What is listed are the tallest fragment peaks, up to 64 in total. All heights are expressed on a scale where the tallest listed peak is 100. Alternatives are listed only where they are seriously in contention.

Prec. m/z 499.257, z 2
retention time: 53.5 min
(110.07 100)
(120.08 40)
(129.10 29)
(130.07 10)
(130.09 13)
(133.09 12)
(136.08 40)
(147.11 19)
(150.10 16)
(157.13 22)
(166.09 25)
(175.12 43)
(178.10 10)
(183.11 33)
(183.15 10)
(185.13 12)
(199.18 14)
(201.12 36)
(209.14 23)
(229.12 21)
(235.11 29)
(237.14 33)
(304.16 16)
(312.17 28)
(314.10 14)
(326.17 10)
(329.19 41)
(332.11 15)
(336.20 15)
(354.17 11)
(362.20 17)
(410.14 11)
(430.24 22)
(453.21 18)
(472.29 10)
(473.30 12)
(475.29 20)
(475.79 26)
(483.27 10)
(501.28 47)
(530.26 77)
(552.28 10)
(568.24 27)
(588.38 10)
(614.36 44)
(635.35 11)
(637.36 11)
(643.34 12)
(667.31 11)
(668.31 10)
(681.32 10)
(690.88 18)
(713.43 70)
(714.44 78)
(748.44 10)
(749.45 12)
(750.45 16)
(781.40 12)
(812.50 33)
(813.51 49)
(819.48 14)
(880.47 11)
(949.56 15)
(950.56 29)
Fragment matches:
- 120.08: Imm-F
- 129.10: y1-H2O
- 130.09: y1-NH3
- 147.11: y1
- 235.11: a2
- 362.20: y3
- 410.14: b3
- 475.29: y4
- 588.38: y5
Sequence: DFM[+15.9949]LITNK [probable]
Modifications: oxidation on M3; Molecular formula: C44H72N10O14S; Bond coverage: 4 of 7; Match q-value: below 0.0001; Residues the ladder does not order: D1-M3, T6-N7
Probable co-eluting peptide: LDDTVHVVIATPGR, charge 3, m/z 498.28; its peaks: y1 175.12, b2 229.12, y3 329.19, y4 430.24, y5 501.28, y6 614.36, b6 681.32, y7 713.43, y8 812.50, y9 949.56

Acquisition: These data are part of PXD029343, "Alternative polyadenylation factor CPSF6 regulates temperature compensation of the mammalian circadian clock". The origin of the sample is Homo sapiens. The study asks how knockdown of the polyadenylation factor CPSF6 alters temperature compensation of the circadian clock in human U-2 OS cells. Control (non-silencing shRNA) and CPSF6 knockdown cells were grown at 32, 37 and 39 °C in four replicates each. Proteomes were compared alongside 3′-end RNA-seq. Sample details: strain: U-2 OS; material: cells. Peptides were produced with trypsin as the protease. The spectra come from Q Exactive HF, and fragmentation was by HCD.